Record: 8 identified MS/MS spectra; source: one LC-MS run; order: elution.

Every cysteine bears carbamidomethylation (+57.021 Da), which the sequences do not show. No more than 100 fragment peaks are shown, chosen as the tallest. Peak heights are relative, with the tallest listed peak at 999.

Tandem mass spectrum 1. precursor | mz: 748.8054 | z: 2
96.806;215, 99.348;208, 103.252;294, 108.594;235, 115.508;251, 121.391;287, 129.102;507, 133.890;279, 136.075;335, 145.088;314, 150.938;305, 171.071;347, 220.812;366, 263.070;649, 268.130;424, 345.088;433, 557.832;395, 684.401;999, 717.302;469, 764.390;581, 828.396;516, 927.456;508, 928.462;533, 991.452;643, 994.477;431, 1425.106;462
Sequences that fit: {"M[+15.9949]DDQYYNM[+15.9949]KEK": "90%"}
Theoretical neutral mass: 1495.5959 Da
Intensity explained: 39%
Measured neutral mass: 1495.596 Da
Peak assignments:
| m/z | ion |
|---|---|
| 129.102 | y1-H2O |
| 136.075 | immonium Y |
| 263.070 | b2 |
| 764.390 | y6-CH4SO |
| 828.396 | y6 |
| 927.456 | y7-CH4SO |
| 928.462 | y7-CH4SO M+1 |
| 991.452 | y7 |

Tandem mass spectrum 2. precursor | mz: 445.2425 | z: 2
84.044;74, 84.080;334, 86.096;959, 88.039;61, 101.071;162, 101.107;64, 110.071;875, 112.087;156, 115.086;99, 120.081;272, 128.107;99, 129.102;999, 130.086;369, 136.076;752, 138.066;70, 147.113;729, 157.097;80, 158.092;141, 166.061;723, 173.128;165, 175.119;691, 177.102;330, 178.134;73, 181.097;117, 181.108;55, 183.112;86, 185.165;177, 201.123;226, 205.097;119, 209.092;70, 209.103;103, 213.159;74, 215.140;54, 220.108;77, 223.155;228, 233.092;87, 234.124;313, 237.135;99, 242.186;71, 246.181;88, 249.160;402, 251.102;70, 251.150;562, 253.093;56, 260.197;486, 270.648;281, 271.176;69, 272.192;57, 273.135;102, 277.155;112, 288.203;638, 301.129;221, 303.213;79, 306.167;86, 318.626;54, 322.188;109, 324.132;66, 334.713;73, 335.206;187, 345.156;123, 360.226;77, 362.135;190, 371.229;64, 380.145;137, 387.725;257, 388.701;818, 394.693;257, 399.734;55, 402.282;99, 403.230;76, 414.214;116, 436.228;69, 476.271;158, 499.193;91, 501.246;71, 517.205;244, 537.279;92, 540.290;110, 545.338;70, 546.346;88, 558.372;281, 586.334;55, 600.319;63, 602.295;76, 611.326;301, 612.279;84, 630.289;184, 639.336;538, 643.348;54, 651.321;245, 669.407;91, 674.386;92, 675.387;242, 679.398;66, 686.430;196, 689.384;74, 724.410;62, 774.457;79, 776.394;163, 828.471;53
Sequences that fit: {"IHYSEIK": "99%"}
Theoretical neutral mass: 888.4705 Da
Intensity explained: 46%
Measured neutral mass: 888.470 Da
Peak assignments:
| m/z | ion |
|---|---|
| 84.044 | immonium E-H2O |
| 84.080 | immonium K-NH3 |
| 86.096 | immonium L/I |
| 101.107 | immonium K |
| 110.071 | immonium H |
| 129.102 | y1-H2O |
| 130.086 | y1-NH3 |
| 136.076 | immonium Y |
| 147.113 | y1 |
| 223.155 | a2 |
| 242.186 | y2-H2O |
| 251.150 | b2 |
| 260.197 | y2 |
| 362.135 | int YSE-H2O |
| 371.229 | y3-H2O |
| 380.145 | int YSE |
| 388.701 | y6++ |
| 414.214 | b3 |
| 476.271 | y4 |
| 501.246 | b4 |
| 517.205 | int HYSE |
| 602.295 | a5 |
| 612.279 | b5-H2O |
| 630.289 | b5 |
| 639.336 | y5 |
| 776.394 | y6 |
Likely co-fragmented peptide: YLAHDIR, charge 2, m/z 444.24; its peaks: y1 175.119, b2 277.155, y2 288.203, y3 403.230, y4 540.290, y5 611.326, y6 724.410

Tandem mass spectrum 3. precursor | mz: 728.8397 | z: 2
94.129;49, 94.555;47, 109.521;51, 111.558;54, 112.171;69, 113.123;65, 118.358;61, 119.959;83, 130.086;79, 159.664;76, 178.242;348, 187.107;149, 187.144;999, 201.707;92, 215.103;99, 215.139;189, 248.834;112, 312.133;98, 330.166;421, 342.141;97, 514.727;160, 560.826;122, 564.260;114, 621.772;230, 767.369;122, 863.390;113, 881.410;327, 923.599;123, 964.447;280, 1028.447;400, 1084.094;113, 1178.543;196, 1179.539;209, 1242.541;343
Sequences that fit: {"TIDVM[+15.9949]NGDEYRK": "90%"}
Theoretical neutral mass: 1455.6664 Da
Intensity explained: 71%
Measured neutral mass: 1455.665 Da
Peak assignments:
| m/z | ion |
|---|---|
| 130.086 | y1-NH3 |
| 187.107 | int DV-CO |
| 187.144 | a2 |
| 215.103 | int DV |
| 215.139 | b2 |
| 330.166 | b3 |
| 514.727 | y8++ |
| 564.260 | y9++ |
| 621.772 | y10++ |
| 767.369 | y6 |
| 881.410 | y7 |
| 964.447 | y8-CH4SO |
| 1028.447 | y8 |
| 1178.543 | y10-CH4SO |
| 1179.539 | y10-CH4SO M+1 |
| 1242.541 | y10 |

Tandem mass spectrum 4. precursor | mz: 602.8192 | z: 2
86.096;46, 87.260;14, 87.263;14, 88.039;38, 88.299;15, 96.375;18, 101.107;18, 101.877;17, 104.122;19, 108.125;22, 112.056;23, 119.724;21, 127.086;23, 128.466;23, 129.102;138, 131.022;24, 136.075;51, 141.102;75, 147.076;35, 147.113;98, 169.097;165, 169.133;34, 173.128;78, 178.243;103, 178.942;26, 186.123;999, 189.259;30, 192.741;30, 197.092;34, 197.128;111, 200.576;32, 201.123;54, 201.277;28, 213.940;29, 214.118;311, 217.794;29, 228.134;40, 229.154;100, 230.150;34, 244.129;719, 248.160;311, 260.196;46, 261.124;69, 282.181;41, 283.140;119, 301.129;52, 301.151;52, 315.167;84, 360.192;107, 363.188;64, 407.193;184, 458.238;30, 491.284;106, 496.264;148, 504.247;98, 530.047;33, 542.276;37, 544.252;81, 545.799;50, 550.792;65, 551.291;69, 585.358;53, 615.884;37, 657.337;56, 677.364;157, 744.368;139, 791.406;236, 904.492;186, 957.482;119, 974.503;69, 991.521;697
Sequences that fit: {"NVSINWKDTK": "99%"}
Theoretical neutral mass: 1203.6248 Da
Intensity explained: 70%
Measured neutral mass: 1203.624 Da
Peak assignments:
| m/z | ion |
|---|---|
| 86.096 | immonium L/I |
| 88.039 | immonium D |
| 101.107 | immonium K |
| 129.102 | y1-H2O |
| 147.113 | y1 |
| 173.128 | int SI-CO |
| 186.123 | a2 |
| 197.092 | b2-NH3 |
| 201.123 | int SI |
| 214.118 | b2 |
| 228.134 | int IN |
| 230.150 | y2-H2O |
| 244.129 | int KD |
| 248.160 | y2 |
| 283.140 | b3-H2O |
| 301.129 | int NW |
| 301.151 | b3 |
| 315.167 | int SIN |
| 363.188 | y3 |
| 491.284 | y4 |
| 496.264 | y8++ |
| 544.252 | int NWKD |
| 545.799 | y9++ |
| 677.364 | y5 |
| 791.406 | y6 |
| 904.492 | y7 |
| 957.482 | b8 |
| 974.503 | y8-NH3 |
| 991.521 | y8 |

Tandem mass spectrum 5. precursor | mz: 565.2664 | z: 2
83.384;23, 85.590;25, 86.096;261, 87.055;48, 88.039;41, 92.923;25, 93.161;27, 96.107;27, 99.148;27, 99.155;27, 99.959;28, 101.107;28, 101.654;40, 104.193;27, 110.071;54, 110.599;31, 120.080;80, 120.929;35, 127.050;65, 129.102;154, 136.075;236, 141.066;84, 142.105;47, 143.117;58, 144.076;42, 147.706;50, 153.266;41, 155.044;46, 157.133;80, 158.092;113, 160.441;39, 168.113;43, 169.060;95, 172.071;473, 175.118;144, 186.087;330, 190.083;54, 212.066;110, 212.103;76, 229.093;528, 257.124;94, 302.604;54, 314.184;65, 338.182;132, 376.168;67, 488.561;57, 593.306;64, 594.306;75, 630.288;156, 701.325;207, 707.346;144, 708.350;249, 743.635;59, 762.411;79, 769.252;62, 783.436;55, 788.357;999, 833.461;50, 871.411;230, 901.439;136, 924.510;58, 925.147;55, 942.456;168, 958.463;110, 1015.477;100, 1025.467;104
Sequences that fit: {"NGGISAYEYR": "99%"}
Theoretical neutral mass: 1128.5200 Da
Intensity explained: 52%
Measured neutral mass: 1128.518 Da
Peak assignments:
| m/z | ion |
|---|---|
| 86.096 | immonium L/I |
| 87.055 | a1 |
| 136.075 | immonium Y |
| 144.076 | a2 |
| 155.044 | b2-NH3 |
| 158.092 | y1-NH3 |
| 172.071 | b2 |
| 175.118 | y1 |
| 212.066 | b3-NH3 |
| 229.093 | b3 |
| 338.182 | y2 |
| 630.288 | y4 |
| 701.325 | y5 |
| 788.357 | y6 |
| 901.439 | y7 |
| 958.463 | y8 |
| 1015.477 | y9 |

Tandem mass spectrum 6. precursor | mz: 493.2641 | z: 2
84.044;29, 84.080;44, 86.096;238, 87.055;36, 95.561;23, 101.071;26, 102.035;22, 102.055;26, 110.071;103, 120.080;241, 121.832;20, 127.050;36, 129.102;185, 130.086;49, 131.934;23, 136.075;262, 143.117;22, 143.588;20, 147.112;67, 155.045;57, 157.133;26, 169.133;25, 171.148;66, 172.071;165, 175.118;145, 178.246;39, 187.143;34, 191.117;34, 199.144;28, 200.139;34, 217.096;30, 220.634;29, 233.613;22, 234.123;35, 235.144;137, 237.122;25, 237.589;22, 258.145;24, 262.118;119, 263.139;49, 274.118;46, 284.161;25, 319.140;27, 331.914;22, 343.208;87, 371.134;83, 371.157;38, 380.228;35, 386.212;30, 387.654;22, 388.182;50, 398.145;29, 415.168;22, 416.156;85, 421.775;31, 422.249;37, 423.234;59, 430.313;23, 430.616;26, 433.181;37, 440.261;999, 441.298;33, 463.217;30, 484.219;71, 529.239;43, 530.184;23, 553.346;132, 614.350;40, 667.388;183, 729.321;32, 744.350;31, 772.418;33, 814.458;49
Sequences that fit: {"GNFNIPPAR": "99%"}
Theoretical neutral mass: 984.5141 Da
Intensity explained: 55%
Measured neutral mass: 984.514 Da
Peak assignments:
| m/z | ion |
|---|---|
| 86.096 | immonium L/I |
| 87.055 | immonium N |
| 120.080 | immonium F |
| 155.045 | b2-NH3 |
| 172.071 | b2 |
| 175.118 | y1 |
| 220.634 | y4++ |
| 234.123 | int NF-CO |
| 262.118 | int NF |
| 319.140 | b3 |
| 343.208 | y3 |
| 415.168 | b4-H2O |
| 416.156 | b4-NH3 |
| 422.249 | y4-H2O |
| 423.234 | y4-NH3 |
| 433.181 | b4 |
| 440.261 | y4 |
| 529.239 | b5-NH3 |
| 553.346 | y5 |
| 667.388 | y6 |
| 814.458 | y7 |

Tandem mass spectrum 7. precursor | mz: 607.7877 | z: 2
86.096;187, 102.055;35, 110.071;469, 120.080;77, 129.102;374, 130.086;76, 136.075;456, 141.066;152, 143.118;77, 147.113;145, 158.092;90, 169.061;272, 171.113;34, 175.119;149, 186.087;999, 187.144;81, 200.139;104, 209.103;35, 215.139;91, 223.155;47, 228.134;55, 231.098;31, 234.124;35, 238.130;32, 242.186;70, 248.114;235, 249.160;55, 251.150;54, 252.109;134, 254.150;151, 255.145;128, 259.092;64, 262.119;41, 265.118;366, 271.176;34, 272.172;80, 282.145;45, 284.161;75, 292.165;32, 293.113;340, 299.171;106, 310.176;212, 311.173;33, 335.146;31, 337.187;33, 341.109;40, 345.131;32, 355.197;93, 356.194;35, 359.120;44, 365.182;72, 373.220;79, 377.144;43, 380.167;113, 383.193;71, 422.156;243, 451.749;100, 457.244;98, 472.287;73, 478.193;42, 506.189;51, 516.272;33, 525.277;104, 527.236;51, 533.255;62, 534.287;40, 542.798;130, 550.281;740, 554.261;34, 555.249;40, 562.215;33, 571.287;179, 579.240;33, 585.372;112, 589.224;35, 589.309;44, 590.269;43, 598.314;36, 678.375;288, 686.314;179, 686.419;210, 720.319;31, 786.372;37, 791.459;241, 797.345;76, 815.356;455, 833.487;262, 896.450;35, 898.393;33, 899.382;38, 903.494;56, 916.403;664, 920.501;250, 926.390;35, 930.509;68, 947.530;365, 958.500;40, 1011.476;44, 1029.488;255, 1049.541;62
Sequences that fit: {"ANLTEDNFYK": "99%"}
Theoretical neutral mass: 1213.5615 Da
Intensity explained: 42%
Measured neutral mass: 1213.561 Da
Peak assignments:
| m/z | ion |
|---|---|
| 86.096 | immonium L/I |
| 102.055 | immonium E |
| 120.080 | immonium F |
| 129.102 | y1-H2O |
| 130.086 | y1-NH3 |
| 136.075 | immonium Y |
| 147.113 | y1 |
| 158.092 | a2 |
| 169.061 | b2-NH3 |
| 186.087 | b2 |
| 271.176 | a3 |
| 282.145 | b3-NH3 |
| 292.165 | y2-H2O |
| 299.171 | b3 |
| 310.176 | y2 |
| 335.146 | y5-NH3++ |
| 341.109 | int EDN-H2O |
| 359.120 | int EDN |
| 377.144 | int DNF |
| 383.193 | b4-NH3 |
| 457.244 | y3 |
| 506.189 | int EDNF |
| 554.261 | y4-NH3 |
| 571.287 | y4 |
| 686.314 | y5 |
| 797.345 | y6-H2O |
| 815.356 | y6 |
| 898.393 | y7-H2O |
| 899.382 | y7-NH3 |
| 916.403 | y7 |
| 1011.476 | y8-H2O |
| 1029.488 | y8 |
Likely co-fragmented peptide: YEELKPMFR, charge 2, m/z 606.81; its peaks: y1 175.119, b2 293.113, b3 422.156, y4 550.281, y5 678.375, y6 791.459, y7 920.501, y8 1049.541

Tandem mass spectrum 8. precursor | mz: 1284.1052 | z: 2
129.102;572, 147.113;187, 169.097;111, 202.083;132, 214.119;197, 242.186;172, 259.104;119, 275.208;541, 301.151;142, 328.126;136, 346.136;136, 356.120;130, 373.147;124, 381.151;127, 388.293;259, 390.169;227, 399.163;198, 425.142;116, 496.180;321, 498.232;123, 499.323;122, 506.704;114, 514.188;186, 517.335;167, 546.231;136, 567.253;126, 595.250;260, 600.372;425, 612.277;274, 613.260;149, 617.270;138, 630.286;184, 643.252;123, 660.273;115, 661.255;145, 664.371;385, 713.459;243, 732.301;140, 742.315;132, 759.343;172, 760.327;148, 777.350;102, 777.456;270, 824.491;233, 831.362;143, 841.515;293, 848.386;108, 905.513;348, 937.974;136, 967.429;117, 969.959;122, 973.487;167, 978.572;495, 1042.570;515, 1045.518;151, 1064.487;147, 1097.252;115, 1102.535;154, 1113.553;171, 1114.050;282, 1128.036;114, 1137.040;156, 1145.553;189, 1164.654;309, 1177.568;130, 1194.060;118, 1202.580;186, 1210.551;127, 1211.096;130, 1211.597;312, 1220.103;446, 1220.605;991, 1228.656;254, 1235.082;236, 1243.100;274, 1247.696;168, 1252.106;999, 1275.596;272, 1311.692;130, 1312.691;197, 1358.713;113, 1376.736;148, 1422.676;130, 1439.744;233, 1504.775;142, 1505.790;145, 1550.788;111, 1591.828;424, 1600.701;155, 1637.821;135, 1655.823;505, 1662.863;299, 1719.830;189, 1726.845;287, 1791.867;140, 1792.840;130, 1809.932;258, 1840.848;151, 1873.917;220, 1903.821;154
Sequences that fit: {"VNSGGGSAFASEQM[+15.9949]WHQIM[+15.9949]ELKK": "99%"}
Theoretical neutral mass: 2566.1944 Da
Intensity explained: 48%
Measured neutral mass: 2566.196 Da
Peak assignments:
| m/z | ion |
|---|---|
| 129.102 | y1-H2O |
| 147.113 | y1 |
| 202.083 | int SGG |
| 214.119 | b2 |
| 259.104 | int NSG |
| 275.208 | y2 |
| 301.151 | b3 |
| 388.293 | y3 |
| 390.169 | int IM[+15.9949]E |
| 499.323 | y4-H2O |
| 517.335 | y4 |
| 600.372 | y5-CH4SO |
| 612.277 | b8-H2O |
| 613.260 | b8-NH3 |
| 630.286 | b8 |
| 664.371 | y5 |
| 713.459 | y6-CH4SO |
| 759.343 | b9-H2O |
| 760.327 | b9-NH3 |
| 777.350 | b9 |
| 777.456 | y6 |
| 831.362 | b10-NH3 |
| 841.515 | y7-CH4SO |
| 848.386 | b10 |
| 905.513 | y7 |
| 978.572 | y8-CH4SO |
| 1042.570 | y8 |
| 1164.654 | y9-CH4SO |
| 1228.656 | y9 |
| 1252.106 | parent-CH4SO++ |
| 1275.596 | parent-NH3++ |
| 1311.692 | y10-CH4SO |
| 1312.691 | y10-CH4SO M+1 |
| 1439.744 | y11-CH4SO |
| 1655.823 | y13-CH4SO |
| 1719.830 | y13 |
| 1873.917 | y15-CH4SO |
| 1903.821 | b18 |

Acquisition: The sample originates from Prevotella intermedia ATCC 25611 = DSM 20706. The sample: strain: ATCC 25611; medium: brain-heart infusion and tryptic soy broth with hemin, vitamin K and cysteine; time: 24 h growth. Digested with trypsin. Instrument of acquisition: Orbitrap Fusion Lumos.